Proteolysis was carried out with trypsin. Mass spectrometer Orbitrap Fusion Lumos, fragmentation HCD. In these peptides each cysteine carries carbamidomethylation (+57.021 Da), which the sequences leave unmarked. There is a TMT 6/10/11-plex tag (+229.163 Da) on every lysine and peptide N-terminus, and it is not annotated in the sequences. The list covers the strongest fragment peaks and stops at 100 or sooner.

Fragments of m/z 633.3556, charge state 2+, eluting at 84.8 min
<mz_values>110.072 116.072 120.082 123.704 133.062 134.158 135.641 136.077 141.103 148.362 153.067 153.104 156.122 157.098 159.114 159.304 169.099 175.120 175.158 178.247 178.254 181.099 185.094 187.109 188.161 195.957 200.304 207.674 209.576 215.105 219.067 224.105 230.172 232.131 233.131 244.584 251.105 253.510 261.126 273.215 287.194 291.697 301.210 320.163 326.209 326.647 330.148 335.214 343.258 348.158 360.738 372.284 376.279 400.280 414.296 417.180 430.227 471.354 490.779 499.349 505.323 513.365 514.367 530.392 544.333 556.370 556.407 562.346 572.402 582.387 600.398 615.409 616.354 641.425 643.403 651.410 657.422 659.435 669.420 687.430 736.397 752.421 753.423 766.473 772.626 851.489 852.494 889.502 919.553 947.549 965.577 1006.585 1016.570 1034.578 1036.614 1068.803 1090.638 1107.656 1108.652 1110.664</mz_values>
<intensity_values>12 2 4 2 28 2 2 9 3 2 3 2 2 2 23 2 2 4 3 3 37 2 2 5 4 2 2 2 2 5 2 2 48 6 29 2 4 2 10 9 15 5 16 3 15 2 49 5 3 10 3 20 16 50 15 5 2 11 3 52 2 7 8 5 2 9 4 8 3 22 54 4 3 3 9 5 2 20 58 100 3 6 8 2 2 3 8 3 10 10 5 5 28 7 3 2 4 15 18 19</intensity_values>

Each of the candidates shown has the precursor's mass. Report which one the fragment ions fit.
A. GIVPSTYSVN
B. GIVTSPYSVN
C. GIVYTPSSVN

B: GIVTSPYSVN.

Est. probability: 99%
Ions assigned:
y1 133.062
immonium Y 136.077
int. SP-CO 157.098
int. SV-CO 159.114
int. SV-H2O 169.099
int. SP 185.094
int. SV 187.109
y2-NH3 215.105
cleaved tag 230.172
y2 232.131
int. PY-CO 233.131
int. YS 251.105
int. PY 261.126
b1 287.194
int. SPY-H2O 330.148
int. SPY 348.158
a2 372.284
b2 400.280
a3 471.354
b3 499.349
a4 572.402
b4-H2O 582.387
b4 600.398
a5 659.435
b5-H2O 669.420
b5 687.430
b6-H2O 766.473
a7 919.553
b7 947.549
a8 1006.585
b8-H2O 1016.570
b8 1034.578